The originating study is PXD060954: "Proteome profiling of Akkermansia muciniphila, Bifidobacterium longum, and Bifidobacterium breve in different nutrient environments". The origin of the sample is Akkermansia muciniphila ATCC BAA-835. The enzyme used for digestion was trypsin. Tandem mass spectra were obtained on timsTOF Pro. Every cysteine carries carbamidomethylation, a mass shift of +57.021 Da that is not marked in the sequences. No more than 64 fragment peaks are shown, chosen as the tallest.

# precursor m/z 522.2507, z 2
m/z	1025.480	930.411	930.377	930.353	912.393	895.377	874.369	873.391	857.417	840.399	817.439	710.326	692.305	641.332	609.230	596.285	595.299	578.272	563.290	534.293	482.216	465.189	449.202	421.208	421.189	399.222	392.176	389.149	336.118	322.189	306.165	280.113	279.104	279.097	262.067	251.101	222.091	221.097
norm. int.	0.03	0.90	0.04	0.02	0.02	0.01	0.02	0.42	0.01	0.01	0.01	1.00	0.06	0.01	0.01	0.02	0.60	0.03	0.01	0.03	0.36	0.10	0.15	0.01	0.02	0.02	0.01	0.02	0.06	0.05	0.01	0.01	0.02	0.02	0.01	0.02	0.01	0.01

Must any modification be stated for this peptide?
No modification to report.

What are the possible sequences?
LGYDICFR, 0.99

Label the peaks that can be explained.
251.101	int. YD-CO
279.097	int. YD
322.189	y2
336.118	int. GYD
389.149	int. DIC
421.189	int. ICF
421.208	a4
449.202	b4
465.189	y3-NH3
482.216	y3
578.272	y4-NH3
595.299	y4
710.326	y5
873.391	y6
912.393	y7-H2O
930.411	y7

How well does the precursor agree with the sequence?
The error is -3.6 ppm relative to the theoretical m/z of 522.2526.

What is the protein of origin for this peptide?
Twitching motility protein (Amuc_0165, B2ULW5), residues 97 to 104.

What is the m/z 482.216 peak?
The annotation at m/z 482.216 is y3, which stands for the last 3 residues (CFR), charge 1+.

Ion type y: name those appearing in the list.
y2, y3, y4, y5, y6 and y7.